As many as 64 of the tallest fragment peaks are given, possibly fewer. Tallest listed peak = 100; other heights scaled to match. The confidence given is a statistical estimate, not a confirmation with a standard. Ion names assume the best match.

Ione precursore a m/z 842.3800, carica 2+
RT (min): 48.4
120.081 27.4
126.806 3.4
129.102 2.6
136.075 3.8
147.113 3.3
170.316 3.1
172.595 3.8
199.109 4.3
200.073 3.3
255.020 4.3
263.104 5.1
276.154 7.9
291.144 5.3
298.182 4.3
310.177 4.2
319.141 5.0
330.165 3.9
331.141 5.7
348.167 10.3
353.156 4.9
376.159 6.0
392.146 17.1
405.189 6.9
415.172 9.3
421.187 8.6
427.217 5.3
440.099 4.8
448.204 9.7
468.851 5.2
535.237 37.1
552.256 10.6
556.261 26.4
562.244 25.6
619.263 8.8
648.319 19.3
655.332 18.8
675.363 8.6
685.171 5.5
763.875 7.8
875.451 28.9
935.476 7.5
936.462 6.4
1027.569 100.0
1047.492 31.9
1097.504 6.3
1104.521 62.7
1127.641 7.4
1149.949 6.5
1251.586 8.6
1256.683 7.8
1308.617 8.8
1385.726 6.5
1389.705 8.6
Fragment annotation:
147.113	y1 +K
276.154	y2 +E
448.204	y4 +GN[+0.9840]
535.237	y5 +S
648.319	y6 +L
875.451	y9 +GGL
1047.492	y11 +GD
1104.521	y12 +G
1251.586	y13 +F
1308.617	y14 +G
319.141	b4
376.159	b5 +G
129.102	y1-H2O
415.172	b6-H2O
562.244	b7-H2O
619.263	b8-H2O
291.144	a4
348.167	a5
120.081	imm. F
Best match: GGFGGGFGGDGGLLSGN[+0.9840]EK
Conf.: 90%
PTMs: deamidation on N17 | Cleavages seen: 11 of 18 | From protein: Keratin, type I cytoskeletal 10 (KRT10, P13645) | Taxon: Homo sapiens | Order not fixed by the main ion series: G1-G4, G9-D10, G11-L13, G16-N17

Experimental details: The sample was taken from Homo sapiens. How were the ions fragmented? By HCD.